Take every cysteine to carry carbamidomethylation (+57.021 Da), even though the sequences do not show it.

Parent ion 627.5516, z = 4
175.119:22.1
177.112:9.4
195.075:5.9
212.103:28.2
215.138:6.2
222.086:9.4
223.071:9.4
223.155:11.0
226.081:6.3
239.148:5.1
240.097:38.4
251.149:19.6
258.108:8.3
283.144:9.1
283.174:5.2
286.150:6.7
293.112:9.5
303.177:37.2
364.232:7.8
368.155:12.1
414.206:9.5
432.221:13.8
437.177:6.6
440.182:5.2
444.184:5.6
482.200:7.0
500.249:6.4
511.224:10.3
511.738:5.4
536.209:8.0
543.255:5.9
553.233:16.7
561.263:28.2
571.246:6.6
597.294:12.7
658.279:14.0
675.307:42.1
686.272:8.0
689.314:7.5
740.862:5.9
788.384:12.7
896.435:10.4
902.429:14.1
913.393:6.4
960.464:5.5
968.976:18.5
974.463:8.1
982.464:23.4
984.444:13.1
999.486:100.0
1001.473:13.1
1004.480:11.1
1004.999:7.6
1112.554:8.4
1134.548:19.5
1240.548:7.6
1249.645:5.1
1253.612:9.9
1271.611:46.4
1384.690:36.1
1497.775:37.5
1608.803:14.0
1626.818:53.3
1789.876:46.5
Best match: unidentified

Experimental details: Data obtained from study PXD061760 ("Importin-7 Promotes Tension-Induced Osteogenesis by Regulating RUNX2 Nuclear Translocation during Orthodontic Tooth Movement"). Sampled organism(s): Rattus norvegicus. Experimental condition: material: bone marrow mesenchymal stem cells (lysate); pull-down: IgG control; extract: immunoprecipitate. The protein sample was treated with trypsin for digestion. These spectra were measured on Q Exactive. Fragment peaks have been charge-reduced to 1+ wherever their charge could be determined.